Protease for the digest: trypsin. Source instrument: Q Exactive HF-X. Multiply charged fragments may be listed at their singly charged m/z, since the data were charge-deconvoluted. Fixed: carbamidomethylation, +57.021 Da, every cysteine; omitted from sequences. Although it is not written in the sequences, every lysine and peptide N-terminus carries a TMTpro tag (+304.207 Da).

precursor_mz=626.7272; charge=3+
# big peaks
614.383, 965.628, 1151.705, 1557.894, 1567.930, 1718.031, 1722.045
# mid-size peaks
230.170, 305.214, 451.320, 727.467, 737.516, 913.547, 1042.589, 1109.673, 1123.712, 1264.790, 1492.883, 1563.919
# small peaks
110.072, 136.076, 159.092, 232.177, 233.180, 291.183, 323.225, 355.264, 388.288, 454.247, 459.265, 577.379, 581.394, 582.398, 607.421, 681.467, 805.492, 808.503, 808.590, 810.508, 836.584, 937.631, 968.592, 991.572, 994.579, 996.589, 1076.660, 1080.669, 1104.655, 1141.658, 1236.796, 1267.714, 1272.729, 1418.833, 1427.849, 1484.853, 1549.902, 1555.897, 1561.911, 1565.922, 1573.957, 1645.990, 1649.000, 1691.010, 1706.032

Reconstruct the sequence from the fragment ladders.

Precursor m/z 626.7272, charge 3+, neutral mass 1877.160 Da.

Reading the y ions from the C-terminus, with water plus a proton (19.018) as the start:
y1 451.320: +432.302 = K(+304.21)
y2 614.383: +163.063 = Y
y3 727.467: +113.084 = L/I
y4 913.547: +186.080 = W
y5 1042.589: +129.042 = E
y6 1141.658: +99.069 = V
From the end of the y ladder to the whole peptide (MH+): 736.51 = K(+304.21) with the terminal +304.21

Reading from the N-terminal end, the b series starts at a proton (1.007):
b1 737.516: +736.509 = K(+304.21) with the terminal +304.21
b2 836.584: +99.068 = V
b3 965.628: +129.044 = E
b4 1151.705: +186.077 = W
b5 1264.790: +113.085 = L/I
b6 1427.849: +163.059 = Y
From the end of the b ladder to the whole peptide (MH+, less water): 432.31 = K(+304.21)

This spectrum was matched to KVEWIYK, which has a computed mass of 1877.160 Da. The mass differences alone cannot distinguish L from I.

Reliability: high
Annotated peaks: 136.076 (Imm-Y), 159.092 (Imm-W), 305.214 (cleaved tag), 451.320 (y1), 614.383 (y2), 727.467 (y3), 737.516 (b1), 808.590 (a2), 836.584 (b2), 913.547 (y4), 937.631 (a3), 965.628 (b3), 1042.589 (y5), 1123.712 (a4), 1141.658 (y6), 1151.705 (b4), 1236.796 (a5), 1264.790 (b5), 1427.849 (b6)